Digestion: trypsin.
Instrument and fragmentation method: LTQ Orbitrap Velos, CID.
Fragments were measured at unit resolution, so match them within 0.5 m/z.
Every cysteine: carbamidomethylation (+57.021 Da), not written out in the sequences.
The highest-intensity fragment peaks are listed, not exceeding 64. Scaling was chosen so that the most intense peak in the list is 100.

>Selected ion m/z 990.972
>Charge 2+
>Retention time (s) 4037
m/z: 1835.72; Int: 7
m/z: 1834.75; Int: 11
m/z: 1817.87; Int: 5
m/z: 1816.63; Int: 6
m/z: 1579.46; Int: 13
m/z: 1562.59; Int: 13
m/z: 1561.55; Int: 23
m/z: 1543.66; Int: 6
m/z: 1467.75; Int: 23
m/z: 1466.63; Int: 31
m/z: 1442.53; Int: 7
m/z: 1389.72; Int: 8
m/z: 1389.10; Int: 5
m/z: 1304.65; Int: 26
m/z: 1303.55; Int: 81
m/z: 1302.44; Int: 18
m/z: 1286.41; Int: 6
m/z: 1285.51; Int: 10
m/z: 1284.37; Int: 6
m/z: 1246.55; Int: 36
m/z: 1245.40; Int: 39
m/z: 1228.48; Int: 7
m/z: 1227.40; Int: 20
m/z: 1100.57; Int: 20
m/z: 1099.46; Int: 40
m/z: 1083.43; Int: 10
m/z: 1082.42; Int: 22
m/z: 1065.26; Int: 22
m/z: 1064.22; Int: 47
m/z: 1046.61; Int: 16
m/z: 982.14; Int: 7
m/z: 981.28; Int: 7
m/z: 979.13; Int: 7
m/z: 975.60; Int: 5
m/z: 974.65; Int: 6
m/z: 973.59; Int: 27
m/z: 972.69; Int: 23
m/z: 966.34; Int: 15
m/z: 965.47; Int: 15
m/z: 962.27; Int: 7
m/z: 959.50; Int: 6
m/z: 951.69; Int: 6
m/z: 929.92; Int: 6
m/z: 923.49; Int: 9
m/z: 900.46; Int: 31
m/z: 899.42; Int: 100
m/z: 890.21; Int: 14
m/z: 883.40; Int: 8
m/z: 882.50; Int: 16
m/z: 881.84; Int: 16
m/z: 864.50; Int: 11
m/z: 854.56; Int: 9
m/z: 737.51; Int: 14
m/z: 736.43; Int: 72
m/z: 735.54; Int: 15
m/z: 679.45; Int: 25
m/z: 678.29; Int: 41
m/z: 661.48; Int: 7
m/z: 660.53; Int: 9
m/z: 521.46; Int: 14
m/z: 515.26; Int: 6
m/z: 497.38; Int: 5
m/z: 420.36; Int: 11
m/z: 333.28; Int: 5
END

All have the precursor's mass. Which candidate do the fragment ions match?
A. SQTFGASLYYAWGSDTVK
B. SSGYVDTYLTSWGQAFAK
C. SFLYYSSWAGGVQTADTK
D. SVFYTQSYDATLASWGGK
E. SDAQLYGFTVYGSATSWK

Answer: E (SDAQLYGFTVYGSATSWK).

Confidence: high, 99%
Fragment annotation:
| m/z | ion |
|---|---|
| 333.28 | y2 |
| 420.36 | y3 |
| 521.46 | y4 |
| 736.43 | y7 |
| 899.42 | y8 |
| 1099.46 | y10 |
| 1246.55 | y11 |
| 1303.55 | y12 |
| 1466.63 | y13 |
| 1579.46 | y14 |
| 854.56 | y15²⁺ |
| 890.21 | y16²⁺ |
| 515.26 | b5 |
| 678.29 | b6 |
| 735.54 | b7 |
| 882.50 | b8 |
| 1082.42 | b10 |
| 1245.40 | b11 |
| 1302.44 | b12 |
| 1389.72 | b13 |
| 1561.55 | b15 |
| 1834.75 | b17 |
| 981.28 | y9-NH3 |
| 497.38 | b5-H2O |
| 864.50 | b8-H2O |
| 965.47 | b9-H2O |
| 1227.40 | b11-H2O |
| 1284.37 | b12-H2O |
| 1442.53 | b14-H2O |
| 1543.66 | b15-H2O |
| 1816.63 | b17-H2O |
| 1285.51 | b12-NH3 or y12-H2O |
| 737.51 | y7 13C |
| 883.40 | b8 13C |
| 900.46 | y8 13C |
| 1083.43 | b10 13C |
| 1100.57 | y10 13C |
| 1304.65 | y12 13C |
| 1467.75 | y13 13C |
| 1562.59 | b15 13C |
| 1835.72 | b17 13C |